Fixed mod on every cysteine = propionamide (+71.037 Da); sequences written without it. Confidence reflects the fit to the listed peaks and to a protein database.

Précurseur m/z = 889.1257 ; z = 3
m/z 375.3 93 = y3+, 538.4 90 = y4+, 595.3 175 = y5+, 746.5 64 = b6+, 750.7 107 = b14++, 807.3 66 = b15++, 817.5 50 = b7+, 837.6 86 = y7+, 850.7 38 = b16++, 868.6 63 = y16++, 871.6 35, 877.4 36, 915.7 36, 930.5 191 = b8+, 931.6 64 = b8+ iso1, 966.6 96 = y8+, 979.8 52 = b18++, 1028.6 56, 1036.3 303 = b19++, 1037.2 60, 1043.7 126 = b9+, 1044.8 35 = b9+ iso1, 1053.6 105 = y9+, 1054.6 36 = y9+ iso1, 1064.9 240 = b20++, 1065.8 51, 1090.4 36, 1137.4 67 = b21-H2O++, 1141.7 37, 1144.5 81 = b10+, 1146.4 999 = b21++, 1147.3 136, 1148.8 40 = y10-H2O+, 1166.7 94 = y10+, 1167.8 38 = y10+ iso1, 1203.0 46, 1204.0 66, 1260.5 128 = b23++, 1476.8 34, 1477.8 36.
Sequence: EM(+15.99)LQDIAILTGAQVISEELGYDLK
Probability: 99%
Calculated mass: 2664.3568 Da
Intensity explained: 84%
Bond coverage: 14 of 23
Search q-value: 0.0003
From protein: Chaperonin GroEL (groEL, Q18CT5)
Taxon: Clostridioides difficile
Order taken from the database: E1-I6, G11-V14, D22-L23

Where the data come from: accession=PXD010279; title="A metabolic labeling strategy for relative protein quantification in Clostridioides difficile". Derived from Clostridioides difficile 630. Experimental condition: strain: 630Δerm; material: cells; extract: cytosolic protein fraction; medium: brain heart infusion (BHI) complex medium; time: late exponential phase; internal standard: 15N-labelled cells grown on 15N-CDCM. For digestion, trypsin was used. Instrument and fragmentation method: LTQ Orbitrap Velos, CID. Fragment tolerance: 0.5 m/z.